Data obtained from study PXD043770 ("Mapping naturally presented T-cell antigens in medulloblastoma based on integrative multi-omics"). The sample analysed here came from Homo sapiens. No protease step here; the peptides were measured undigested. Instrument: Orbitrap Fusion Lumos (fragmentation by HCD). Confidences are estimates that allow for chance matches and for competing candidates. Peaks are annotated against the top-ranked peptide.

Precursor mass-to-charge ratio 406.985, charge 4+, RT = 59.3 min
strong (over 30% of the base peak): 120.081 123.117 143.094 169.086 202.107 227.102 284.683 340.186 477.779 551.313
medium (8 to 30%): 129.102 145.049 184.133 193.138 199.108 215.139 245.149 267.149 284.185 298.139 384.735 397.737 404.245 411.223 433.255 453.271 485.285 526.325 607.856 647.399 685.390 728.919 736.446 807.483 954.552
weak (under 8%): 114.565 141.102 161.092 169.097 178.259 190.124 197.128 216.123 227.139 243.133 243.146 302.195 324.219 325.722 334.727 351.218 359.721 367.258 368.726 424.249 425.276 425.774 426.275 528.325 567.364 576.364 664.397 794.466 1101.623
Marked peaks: 161.092 y2 +AA | 736.446 y6 | 368.726 y6^2+ | 807.483 y7 +A | 404.245 y7^2+ | 954.552 y8 +F | 477.779 y8^2+ | 1101.623 y9 +F | 551.313 y9^2+ | 607.856 y10^2+ +L | 664.397 y11^2+ +L | 728.919 y12^2+ +E | 169.097 b2 +AP | 298.139 b3 +E | 411.223 b4 +L | 141.102 a2 | 340.186 PEL internal | 453.271 PELL internal | 576.364 KRYK internal | 120.081 imm F
Possible sequences: {"APELLFFAKRYKAA": "confident, 99%"}
PTMs: none | Calculated monoisotopic mass: 1623.9137 Da | Explained intensity: 39% | Bond coverage: 8 of 13 | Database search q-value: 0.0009 | Measured neutral mass: 1623.911 Da | Order taken from the database: A1-P2, K9-K12